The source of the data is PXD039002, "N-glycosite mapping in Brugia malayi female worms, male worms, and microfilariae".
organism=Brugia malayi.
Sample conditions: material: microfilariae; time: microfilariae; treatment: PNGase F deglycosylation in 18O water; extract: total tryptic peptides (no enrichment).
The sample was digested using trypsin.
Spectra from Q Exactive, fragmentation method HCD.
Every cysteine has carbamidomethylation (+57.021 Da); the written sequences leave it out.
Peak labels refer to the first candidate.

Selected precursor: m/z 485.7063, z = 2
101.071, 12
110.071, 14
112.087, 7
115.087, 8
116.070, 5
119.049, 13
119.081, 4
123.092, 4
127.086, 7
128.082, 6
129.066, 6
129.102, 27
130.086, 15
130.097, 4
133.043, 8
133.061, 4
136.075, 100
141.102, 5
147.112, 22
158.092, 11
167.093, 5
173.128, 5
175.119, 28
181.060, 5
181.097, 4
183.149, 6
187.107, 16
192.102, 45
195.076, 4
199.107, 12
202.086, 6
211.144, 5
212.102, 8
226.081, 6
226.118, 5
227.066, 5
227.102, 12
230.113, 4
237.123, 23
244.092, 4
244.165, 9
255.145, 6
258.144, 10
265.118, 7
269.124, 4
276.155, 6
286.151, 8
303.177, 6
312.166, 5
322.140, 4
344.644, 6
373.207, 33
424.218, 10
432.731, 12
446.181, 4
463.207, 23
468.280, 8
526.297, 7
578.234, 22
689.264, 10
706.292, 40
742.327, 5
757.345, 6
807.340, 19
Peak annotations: 175.119 = y1, 303.177 = y2, 463.207 = y3, 578.234 = y4, 706.292 = y5, 807.340 = y6, 265.118 = b2, 158.092 = y1-NH3, 286.151 = y2-NH3, 446.181 = y3-NH3, 689.264 = y5-NH3, 344.644 = y5-H2O++, 237.123 = a2, 212.102 = int. TQ-H2O, 230.113 = int. TQ, 244.092 = int. QD, 101.071 = imm. Q, 112.087 = imm. R-NH3, 133.043 = imm. C(cam), 136.075 = imm. Y
Putative IDs:
1. YTQDCQR - 99%
Mods: only the fixed ones; Mass error: +0.6 ppm; Share of listed intensity explained: 46%; Bonds covered: 6 of 6; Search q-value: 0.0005; Protein: Guanine nucleotide-binding protein subunit gamma (Bm9259, A0A0J9XQA0); Location: 40-46; Neutral mass: 969.398 Da; Order not fixed by the main ion series: none